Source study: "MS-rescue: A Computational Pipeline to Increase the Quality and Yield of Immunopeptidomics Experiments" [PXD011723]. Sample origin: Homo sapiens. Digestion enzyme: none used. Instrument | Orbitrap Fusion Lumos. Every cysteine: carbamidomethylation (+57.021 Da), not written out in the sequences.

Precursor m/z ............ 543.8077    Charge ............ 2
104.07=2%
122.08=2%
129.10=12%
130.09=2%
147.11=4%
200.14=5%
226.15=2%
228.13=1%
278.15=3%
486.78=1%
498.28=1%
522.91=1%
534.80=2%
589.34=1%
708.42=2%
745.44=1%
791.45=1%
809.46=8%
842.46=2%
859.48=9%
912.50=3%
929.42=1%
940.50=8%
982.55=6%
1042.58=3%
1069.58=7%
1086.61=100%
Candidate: NINRPLTMK
Estimated confidence: 99%
Elemental formula: C46H83N15O13S
Precursor error: -0.6 ppm
Intensity explained: 88%
Bond coverage: 7 of 8
Protein match: Trans-acting T-cell-specific transcription factor GATA-3 (GATA3, P23771)
Measured neutral mass: 1085.601 Da
Fragment matches: 147.11 (y_1+); 278.15 (y_2+); 589.34 (y_5+); 745.44 (y_6+); 859.48 (y_7+); 486.78 (y_8++); 228.13 (b_2+); 498.28 (b_4+); 708.42 (b_6+); 809.46 (b_7+); 940.50 (b_8+); 129.10 (y_1-H2O+); 130.09 (y_1-NH3+); 842.46 (y_7-NH3+); 791.45 (b_7-H2O+); 200.14 (a_2+); 912.50 (a_8+); 534.80 (precursor-H2O++); 1086.61 (precursor+)